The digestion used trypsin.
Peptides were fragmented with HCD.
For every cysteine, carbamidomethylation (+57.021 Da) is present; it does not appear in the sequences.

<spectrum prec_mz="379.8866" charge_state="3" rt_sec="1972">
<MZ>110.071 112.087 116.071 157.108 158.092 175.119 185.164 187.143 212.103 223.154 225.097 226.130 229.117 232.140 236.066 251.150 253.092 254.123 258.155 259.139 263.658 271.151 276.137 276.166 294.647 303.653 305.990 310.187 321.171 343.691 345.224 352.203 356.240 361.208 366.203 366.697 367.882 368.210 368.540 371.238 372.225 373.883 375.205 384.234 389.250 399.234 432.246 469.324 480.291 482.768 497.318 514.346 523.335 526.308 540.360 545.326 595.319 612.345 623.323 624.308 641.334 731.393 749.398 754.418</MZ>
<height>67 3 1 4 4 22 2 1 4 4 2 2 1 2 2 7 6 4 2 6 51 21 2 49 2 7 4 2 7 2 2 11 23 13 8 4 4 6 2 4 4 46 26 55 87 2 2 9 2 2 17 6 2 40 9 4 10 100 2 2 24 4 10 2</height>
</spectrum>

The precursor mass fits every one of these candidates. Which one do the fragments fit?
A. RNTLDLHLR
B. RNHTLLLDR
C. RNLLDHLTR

C, i.e. RNLLDHLTR. Matched fragment ions of the b and y series: 2 for A, 3 for B and 14 for C.

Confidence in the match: 0.99
Matched peaks:
* 175.119 = y1
* 276.166 = y2
* 389.250 = y3
* 526.308 = y4
* 263.658 = y4 2+
* 641.334 = y5
* 321.171 = y5 2+
* 754.418 = y6
* 271.151 = b2
* 384.234 = b3
* 497.318 = b4
* 612.345 = b5
* 749.398 = b6
* 375.205 = b6 2+
* 157.108 = y1-H2O
* 158.092 = y1-NH3
* 258.155 = y2-H2O
* 259.139 = y2-NH3
* 371.238 = y3-H2O
* 372.225 = y3-NH3
* 623.323 = y5-H2O
* 624.308 = y5-NH3
* 482.768 = y8-NH3 2+
* 254.123 = b2-NH3
* 480.291 = b4-NH3
* 595.319 = b5-NH3
* 731.393 = b6-H2O
* 366.203 = b6-H2O 2+
* 356.240 = a3
* 469.324 = a4
* 373.883 = precursor-H2O 3+
* 223.154 = int(HL-CO)
* 225.097 = int(DH-CO)
* 229.117 = int(LD)
* 251.150 = int(HL)
* 253.092 = int(DH)
* 110.071 = immonium H
* 112.087 = immonium R-NH3